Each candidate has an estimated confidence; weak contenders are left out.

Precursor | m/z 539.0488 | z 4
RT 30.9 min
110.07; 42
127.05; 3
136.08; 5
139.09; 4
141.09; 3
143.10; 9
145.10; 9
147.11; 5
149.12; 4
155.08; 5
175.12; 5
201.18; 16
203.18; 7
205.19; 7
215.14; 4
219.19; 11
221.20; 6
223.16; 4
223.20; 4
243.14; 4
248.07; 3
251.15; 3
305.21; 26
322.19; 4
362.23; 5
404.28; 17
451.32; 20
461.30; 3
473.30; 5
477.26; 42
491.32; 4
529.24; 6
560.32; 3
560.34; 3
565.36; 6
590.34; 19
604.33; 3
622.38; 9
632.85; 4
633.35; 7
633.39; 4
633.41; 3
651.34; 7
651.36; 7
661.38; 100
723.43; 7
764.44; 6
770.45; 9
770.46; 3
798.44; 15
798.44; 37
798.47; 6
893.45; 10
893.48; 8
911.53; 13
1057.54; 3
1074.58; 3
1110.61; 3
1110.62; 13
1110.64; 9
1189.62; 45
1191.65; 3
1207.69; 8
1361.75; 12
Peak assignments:
* 110.07 = imm H
* 136.08 = imm Y
* 305.21 = whole tag
* 322.19 = internal IAH
* 362.23 = b1
* 451.32 = y1
* 477.26 = b2
* 529.24 = internal HIYD
* 565.36 = y2
* 590.34 = b3
* 622.38 = y3
* 633.39 = a4
* 661.38 = b4
* 723.43 = y4
* 770.45 = a5
* 798.44 = b5
* 911.53 = b6
* 1074.58 = b7
* 1189.62 = b8
Assignment: (+304.21)-GDIAHIYDIQTGNK(+304.21)
Match confidence: 0.99
PTMs: an iTRAQ 8-plex tag on the N-terminus and an iTRAQ 8-plex tag on K14
Chemical formula: C81[13C]14H153N25[15N]2O29
Error: -3.6 ppm
Backbone bonds with an ion: 12 of 13
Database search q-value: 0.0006
From protein: DDB1 and CUL4 associated factor 1 (DCAF1, A0ABI8APH1)
Measured neutral mass: 2152.166 Da

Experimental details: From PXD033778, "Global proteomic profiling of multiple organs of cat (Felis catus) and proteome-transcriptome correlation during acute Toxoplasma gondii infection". The sample originates from Felis catus. Sample conditions: time: 7 days post-infection. The protease here was trypsin. The instrument in this experiment was TripleTOF 5600.